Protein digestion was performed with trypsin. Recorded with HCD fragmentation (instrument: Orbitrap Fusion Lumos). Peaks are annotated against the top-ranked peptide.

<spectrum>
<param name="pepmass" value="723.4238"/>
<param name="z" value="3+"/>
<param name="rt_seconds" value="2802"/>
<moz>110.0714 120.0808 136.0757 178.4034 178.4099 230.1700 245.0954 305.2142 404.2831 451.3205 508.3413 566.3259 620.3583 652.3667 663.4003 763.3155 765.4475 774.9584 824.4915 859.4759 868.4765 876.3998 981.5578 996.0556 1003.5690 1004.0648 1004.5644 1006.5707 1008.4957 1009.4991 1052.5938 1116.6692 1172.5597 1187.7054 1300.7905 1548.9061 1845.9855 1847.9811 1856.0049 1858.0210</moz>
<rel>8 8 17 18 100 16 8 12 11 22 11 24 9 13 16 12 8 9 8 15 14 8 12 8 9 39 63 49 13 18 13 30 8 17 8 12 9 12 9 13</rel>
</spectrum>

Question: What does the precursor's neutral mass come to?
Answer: 2167.250 Da, obtained as 3 × (m/z − 1.00728).

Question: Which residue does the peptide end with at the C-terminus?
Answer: Lysine, symbol K.

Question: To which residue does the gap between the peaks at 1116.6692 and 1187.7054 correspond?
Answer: The gap is 71.0362, which matches alanine (A), residue mass 71.0371.

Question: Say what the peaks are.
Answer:
| m/z | ion |
|---|---|
| 120.0808 | immonium F |
| 305.2142 | whole tag |
| 451.3205 | y1 |
| 620.3583 | b3 |
| 663.4003 | y3 |
| 774.9584 | y11²⁺ |
| 824.4915 | y12²⁺ |
| 859.4759 | b13²⁺ |
| 868.4765 | b5 |
| 981.5578 | b6 |
| 1052.5938 | b7 |
| 1116.6692 | y7 |
| 1187.7054 | y8 |
| 1300.7905 | y9 |
| 1548.9061 | y11 |

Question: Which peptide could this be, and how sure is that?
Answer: (+304.21)-SEVTFLAPVTRPDK(+304.21)
Certainty: 0.99
Alternative assignments: none